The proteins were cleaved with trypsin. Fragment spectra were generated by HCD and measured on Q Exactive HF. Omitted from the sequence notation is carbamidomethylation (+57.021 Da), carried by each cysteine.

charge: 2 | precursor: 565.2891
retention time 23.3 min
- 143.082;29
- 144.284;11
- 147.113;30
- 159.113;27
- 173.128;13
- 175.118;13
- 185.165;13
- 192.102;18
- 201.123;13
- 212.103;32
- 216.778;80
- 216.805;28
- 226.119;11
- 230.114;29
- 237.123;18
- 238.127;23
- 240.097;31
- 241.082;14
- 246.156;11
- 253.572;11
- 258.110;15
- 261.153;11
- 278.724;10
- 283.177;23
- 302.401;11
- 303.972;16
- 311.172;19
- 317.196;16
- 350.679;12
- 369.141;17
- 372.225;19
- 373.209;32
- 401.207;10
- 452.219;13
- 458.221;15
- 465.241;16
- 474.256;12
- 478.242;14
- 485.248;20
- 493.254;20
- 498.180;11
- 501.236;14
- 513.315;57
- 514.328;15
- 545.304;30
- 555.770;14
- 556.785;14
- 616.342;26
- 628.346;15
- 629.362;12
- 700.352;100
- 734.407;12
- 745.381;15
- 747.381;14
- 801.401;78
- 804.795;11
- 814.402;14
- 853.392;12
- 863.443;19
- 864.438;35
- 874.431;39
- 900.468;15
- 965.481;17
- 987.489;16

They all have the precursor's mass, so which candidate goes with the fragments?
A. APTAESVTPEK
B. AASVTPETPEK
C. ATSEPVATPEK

B

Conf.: 99%
Peaks accounted for: 143.082 [b2] | 147.113 [y1] | 212.103 [b3-H2O] | 230.114 [b3] | 311.172 [b4-H2O] | 350.679 [y6²⁺] | 373.209 [y3] | 401.207 [y7²⁺] | 474.256 [y4] | 485.248 [y9-H2O²⁺] | 700.352 [y6] | 801.401 [y7] | 900.468 [y8]
Probably co-isolated: EQEEADIAAR, 2+, precursor 566.27. Ions: 175.118 [y1] | 246.156 [y2] | 258.110 [b2] | 317.196 [y3] | 545.304 [y5] | 616.342 [y6] | 745.381 [y7] | 874.431 [y8]